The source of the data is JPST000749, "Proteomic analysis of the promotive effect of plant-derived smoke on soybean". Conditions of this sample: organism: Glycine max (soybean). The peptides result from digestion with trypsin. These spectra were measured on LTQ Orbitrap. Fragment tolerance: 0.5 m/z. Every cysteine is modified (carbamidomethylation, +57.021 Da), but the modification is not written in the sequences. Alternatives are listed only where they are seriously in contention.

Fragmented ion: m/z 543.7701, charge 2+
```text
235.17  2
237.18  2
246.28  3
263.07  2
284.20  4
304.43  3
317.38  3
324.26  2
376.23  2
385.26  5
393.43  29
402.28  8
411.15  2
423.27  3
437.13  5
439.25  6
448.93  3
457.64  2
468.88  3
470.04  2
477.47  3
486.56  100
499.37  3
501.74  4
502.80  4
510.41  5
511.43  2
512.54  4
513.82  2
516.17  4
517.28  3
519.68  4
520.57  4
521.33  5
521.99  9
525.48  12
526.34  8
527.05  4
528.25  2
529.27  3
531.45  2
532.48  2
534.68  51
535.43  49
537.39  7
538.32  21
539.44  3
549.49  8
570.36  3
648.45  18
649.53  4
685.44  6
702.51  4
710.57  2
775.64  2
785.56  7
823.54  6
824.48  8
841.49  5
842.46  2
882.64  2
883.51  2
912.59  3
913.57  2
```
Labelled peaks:
y2 +AR 246.28
y4 +GV 402.28
y5 +F 549.49
y6 +V 648.45
y7 +H 785.56
y7^2 393.43
y9^2 +GE 486.56
b4 439.25
b5 +V 538.32
b6 +F 685.44
b8 +GV 841.49
b9 +A 912.59
y4-NH3 385.26
b3-H2O 284.20
b8-H2O 823.54
p-H2O^2 534.68
b5 iso1 539.44
y6 iso1 649.53
b8 iso1 842.46
Candidate peptides:
#1 DGEHVFGVAR	firm, 99%
Precursor mass error: +0.2 ppm
Share of listed intensity explained: 58%
Bonds covered: 7 of 9
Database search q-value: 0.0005